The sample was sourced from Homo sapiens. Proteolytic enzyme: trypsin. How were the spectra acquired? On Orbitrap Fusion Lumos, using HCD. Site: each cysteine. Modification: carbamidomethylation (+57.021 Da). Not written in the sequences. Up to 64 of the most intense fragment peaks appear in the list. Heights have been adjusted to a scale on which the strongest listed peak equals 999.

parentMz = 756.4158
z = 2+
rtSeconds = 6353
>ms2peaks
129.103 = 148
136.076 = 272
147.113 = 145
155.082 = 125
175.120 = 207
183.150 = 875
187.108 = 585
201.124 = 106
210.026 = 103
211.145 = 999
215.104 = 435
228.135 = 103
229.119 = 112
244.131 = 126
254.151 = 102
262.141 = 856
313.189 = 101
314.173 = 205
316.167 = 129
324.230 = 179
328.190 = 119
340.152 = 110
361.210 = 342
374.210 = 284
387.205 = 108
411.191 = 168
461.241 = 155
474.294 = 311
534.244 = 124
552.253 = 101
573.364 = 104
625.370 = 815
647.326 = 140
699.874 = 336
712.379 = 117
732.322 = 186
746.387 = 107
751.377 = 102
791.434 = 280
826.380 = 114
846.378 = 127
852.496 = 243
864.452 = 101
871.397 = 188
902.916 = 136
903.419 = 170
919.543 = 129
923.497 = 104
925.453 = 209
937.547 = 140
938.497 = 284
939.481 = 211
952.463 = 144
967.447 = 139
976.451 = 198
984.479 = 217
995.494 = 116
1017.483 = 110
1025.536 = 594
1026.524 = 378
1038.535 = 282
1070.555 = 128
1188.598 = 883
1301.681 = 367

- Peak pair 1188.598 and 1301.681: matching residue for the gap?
  Taking the difference yields 113.083, in agreement with leucine or isoleucine (L/I), residue mass 113.084.

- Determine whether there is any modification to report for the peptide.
  Nope.

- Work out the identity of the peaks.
  * 147.113 = y1 +K
* 262.141 = y2 +D
* 361.210 = y3 +V
* 474.294 = y4 +L
* 573.364 = y5 +V
* 791.434 = y7 +SM
* 938.497 = y8 +F
* 1025.536 = y9 +S
* 1188.598 = y10 +Y
* 1301.681 = y11 +L
* 699.874 = y12²⁺ +P
* 211.145 = b2 +IP
* 324.230 = b3 +L
* 1038.535 = b9
* 129.103 = y1-H2O
* 244.131 = y2-H2O
* 461.241 = y8-NH3²⁺
* 183.150 = a2
* 187.108 = VD-CO internal
* 215.104 = VD internal
* 328.190 = LVD internal
* 374.210 = PLY internal
* 136.076 = imm(Y)

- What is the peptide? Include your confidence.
  IPLYSFSMVLVDK (prob. 0.99)

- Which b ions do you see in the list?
  b2, b3 and b9.